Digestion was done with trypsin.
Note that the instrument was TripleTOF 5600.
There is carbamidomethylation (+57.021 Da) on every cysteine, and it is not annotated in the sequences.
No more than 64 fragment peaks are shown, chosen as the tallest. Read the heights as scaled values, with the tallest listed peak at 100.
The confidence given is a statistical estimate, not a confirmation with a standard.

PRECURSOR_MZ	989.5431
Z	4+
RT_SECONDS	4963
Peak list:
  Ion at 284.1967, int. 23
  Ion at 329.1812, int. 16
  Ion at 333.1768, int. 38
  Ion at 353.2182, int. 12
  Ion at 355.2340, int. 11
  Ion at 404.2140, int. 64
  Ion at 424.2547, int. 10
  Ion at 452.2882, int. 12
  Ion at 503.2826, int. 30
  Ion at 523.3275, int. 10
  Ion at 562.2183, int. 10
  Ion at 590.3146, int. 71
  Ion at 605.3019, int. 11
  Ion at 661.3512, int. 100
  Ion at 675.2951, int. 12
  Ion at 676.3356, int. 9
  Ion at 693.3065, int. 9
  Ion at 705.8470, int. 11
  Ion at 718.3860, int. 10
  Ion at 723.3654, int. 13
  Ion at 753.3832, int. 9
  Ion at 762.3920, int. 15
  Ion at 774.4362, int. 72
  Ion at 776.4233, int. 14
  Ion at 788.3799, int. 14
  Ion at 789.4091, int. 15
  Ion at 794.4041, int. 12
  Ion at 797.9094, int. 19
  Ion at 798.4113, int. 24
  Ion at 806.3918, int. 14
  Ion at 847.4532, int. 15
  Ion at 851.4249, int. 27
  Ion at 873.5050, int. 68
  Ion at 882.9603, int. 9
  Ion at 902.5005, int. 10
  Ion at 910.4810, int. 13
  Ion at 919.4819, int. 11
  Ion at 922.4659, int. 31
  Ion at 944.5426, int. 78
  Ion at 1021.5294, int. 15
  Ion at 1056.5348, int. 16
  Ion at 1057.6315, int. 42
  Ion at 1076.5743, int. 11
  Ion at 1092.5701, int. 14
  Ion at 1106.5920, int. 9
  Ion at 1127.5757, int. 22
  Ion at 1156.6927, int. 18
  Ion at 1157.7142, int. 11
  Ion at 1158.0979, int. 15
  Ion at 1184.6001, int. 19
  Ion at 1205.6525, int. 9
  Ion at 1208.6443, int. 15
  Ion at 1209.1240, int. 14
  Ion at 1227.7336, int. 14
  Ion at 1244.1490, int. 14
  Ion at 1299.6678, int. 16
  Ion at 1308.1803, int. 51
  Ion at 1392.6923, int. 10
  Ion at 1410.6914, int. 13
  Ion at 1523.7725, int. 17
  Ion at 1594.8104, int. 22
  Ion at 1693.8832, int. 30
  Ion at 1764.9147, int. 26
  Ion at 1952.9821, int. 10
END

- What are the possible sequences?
  EADYTLLLHAGPEIAVASTKAYTAQIAVLAVLASVAADK
Certainty: very high

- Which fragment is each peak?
  * 284.1967 = internal-IAV
* 329.1812 = internal-AVAS
* 333.1768 = y(3)
* 355.2340 = internal-IAVA
* 404.2140 = y(4)
* 503.2826 = y(5)
* 562.2183 = b(5)-H2O
* 590.3146 = y(6)
* 661.3512 = y(7)
* 675.2951 = b(6)-H2O
* 693.3065 = b(6)
* 705.8470 = b(13)^2
* 753.3832 = b(14)-H2O^2
* 762.3920 = b(14)^2
* 774.4362 = y(8)
* 788.3799 = b(7)-H2O
* 797.9094 = b(15)^2
* 798.4113 = b(15)^2 M+1
* 806.3918 = b(7)
* 847.4532 = b(16)^2
* 873.5050 = y(9)
* 882.9603 = b(17)^2
* 919.4819 = b(8)
* 944.5426 = y(10)
* 1056.5348 = b(9)
* 1057.6315 = y(11)
* 1076.5743 = b(21)^2
* 1127.5757 = b(10)
* 1156.6927 = y(12)
* 1158.0979 = b(22)^2
* 1184.6001 = b(11)
* 1227.7336 = y(13)
* 1244.1490 = b(24)^2
* 1299.6678 = b(25)-NH3^2
* 1308.1803 = b(25)^2
* 1392.6923 = b(13)-H2O
* 1410.6914 = b(13)
* 1523.7725 = b(14)
* 1594.8104 = b(15)
* 1693.8832 = b(16)
* 1764.9147 = b(17)
* 1952.9821 = b(19)

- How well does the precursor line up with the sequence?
  Since the calculated m/z is 989.5411, the error works out to +2.0 ppm.

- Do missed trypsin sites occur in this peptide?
  1 altogether: after K20.

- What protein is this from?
  Glutamine--fructose-6-phosphate aminotransferase [isomerizing] (glmS, P0CI73), residues 381 to 419.